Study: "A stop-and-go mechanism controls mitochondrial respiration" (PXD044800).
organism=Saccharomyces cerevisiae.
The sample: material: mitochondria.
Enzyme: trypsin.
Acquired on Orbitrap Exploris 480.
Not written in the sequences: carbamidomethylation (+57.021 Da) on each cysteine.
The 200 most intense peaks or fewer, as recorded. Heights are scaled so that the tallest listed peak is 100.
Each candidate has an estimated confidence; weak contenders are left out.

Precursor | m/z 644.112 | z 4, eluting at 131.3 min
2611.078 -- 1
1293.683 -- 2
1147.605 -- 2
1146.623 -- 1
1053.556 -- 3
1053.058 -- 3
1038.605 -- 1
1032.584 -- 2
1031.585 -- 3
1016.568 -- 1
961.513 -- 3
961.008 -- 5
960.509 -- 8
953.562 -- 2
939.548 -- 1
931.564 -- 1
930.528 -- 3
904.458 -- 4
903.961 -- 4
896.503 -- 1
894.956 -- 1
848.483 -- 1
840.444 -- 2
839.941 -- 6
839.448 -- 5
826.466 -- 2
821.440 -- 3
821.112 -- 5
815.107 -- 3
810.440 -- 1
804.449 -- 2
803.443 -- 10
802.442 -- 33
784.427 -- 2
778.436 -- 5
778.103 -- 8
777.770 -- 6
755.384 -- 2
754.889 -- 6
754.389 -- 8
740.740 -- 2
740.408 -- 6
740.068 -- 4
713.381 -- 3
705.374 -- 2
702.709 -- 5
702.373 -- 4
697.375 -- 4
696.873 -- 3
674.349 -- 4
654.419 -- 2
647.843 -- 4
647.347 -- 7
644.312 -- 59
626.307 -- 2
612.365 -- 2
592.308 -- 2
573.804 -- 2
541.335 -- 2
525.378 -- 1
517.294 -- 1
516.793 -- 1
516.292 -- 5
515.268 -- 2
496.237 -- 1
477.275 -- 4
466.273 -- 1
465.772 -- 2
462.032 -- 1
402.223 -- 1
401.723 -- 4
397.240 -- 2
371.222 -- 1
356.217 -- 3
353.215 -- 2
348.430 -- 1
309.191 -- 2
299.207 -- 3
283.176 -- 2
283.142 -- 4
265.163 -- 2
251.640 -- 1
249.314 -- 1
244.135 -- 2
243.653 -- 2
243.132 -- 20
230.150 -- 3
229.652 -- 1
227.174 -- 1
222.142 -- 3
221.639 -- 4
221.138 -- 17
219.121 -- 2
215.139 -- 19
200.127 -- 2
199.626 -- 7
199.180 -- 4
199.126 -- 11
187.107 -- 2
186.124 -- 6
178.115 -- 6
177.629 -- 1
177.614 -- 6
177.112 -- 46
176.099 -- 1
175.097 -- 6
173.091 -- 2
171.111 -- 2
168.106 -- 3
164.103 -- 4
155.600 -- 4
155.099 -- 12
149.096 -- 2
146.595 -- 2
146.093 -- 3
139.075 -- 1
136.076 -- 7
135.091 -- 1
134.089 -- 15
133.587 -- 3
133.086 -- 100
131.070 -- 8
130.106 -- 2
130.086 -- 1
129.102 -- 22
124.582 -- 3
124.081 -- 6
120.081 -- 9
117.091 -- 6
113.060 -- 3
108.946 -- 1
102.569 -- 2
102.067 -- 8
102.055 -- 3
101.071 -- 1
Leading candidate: LELLGKLEGIDVFDTKPLDSSRK, probability 0.99
PTMs: none
Formula: C115H193N29O37
Intensity explained: 38%
Backbone bonds with an ion: 17 of 22
Protein: Cytochrome c oxidase subunit 4, mitochondrial (COX4, P04037)
Neutral mass: 2572.419 Da
Order not shown by the fragments: L1-E2, G5-K6, S20-K23
Peaks accounted for:
m/z 102.055: imm E
m/z 120.081: imm F
m/z 129.102: y1-18
m/z 130.086: y1-17
m/z 130.106: y1-18+i
m/z 215.139: a2
m/z 243.132: b2
m/z 244.135: b2+i
m/z 299.207: LGK internal
m/z 356.217: b3
m/z 401.723: y7^2
m/z 402.223: y7^2+i
m/z 465.772: y8^2
m/z 466.273: y8^2+i
m/z 477.275: y4
m/z 516.292: y9^2
m/z 516.793: y9^2+i
m/z 517.294: y9^2+2i
m/z 573.804: y10^2
m/z 592.308: y5
m/z 647.347: y11^2
m/z 647.843: y11^2+i
m/z 654.419: b6
m/z 696.873: y12^2
m/z 697.375: y12^2+i
m/z 702.373: y19^3
m/z 702.709: y19^3+i
m/z 705.374: y6
m/z 740.068: y20^3
m/z 740.408: y20^3+i
m/z 740.740: y20^3+2i
m/z 754.389: y13^2
m/z 754.889: y13^2+i
m/z 777.770: y21^3
m/z 778.103: y21^3+i
m/z 778.436: y21^3+2i
m/z 784.427: y7-18
m/z 802.442: y7
m/z 803.443: y7+i
m/z 804.449: y7+2i
m/z 839.448: y15^2
m/z 894.956: y16-18^2
m/z 903.961: y16^2
m/z 904.458: y16^2+i
m/z 930.528: y8
m/z 953.562: b9
m/z 960.509: y17^2
m/z 961.008: y17^2+i
m/z 961.513: y17^2+2i
m/z 1031.585: y9
m/z 1032.584: y9+i
m/z 1053.058: y19^2
m/z 1053.556: y19^2+i
m/z 1146.623: y10
m/z 1293.683: y11